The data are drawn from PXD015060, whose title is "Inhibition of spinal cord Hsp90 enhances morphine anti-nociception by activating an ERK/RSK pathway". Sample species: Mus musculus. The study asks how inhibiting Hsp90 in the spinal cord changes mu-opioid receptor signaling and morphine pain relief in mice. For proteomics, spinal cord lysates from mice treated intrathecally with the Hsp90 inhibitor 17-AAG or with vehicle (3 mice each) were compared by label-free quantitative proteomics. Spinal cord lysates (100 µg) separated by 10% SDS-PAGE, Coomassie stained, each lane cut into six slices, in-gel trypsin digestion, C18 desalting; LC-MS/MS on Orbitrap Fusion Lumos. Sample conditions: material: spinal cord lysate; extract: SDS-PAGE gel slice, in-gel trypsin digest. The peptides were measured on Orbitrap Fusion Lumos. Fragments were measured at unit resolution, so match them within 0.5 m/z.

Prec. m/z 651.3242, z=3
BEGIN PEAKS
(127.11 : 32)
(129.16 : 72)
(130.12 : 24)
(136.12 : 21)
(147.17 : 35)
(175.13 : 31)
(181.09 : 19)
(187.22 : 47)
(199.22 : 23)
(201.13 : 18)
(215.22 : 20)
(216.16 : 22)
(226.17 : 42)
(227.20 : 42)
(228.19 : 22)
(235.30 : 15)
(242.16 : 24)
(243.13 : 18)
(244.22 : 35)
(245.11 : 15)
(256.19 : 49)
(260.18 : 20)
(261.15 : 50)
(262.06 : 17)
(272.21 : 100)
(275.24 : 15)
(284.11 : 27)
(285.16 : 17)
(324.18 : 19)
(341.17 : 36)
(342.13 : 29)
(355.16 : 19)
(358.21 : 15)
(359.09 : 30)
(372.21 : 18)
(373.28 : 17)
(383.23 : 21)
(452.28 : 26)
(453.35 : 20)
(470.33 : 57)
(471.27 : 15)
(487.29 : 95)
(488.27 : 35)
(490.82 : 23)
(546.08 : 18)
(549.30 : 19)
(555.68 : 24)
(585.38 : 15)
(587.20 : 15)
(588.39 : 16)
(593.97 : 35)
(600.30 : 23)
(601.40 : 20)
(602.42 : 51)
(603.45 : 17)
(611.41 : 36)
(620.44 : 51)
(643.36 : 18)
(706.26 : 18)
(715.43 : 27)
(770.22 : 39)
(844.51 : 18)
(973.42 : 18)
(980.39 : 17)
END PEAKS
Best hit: ADATGAT[Phospho]GVRLKEGGNINK
Estimated confidence: 55%
Competing matches: ADAT[Phospho]GATGVRLKEGGNINK (confidence 45%)
From protein: Kinesin-like protein KIF16B (Kif16b, B1AVY7); Location: 259-277; Protein's organism: Mus musculus
What each peak is (best match): 147.17 -> y1 +K | 261.15 -> y2 +N | 602.42 -> y6 | 643.36 -> y12 2+ | 187.22 -> b2 +AD | 359.09 -> b4 +AT | 980.39 -> b10 | 490.82 -> b10 2+ | 611.41 -> b12 2+ +LK | 129.16 -> y1-H2O | 585.38 -> y6-NH3 | 341.17 -> b4-H2O | 470.33 -> y4-H2O or b14 3+ | 603.45 -> y6 M+1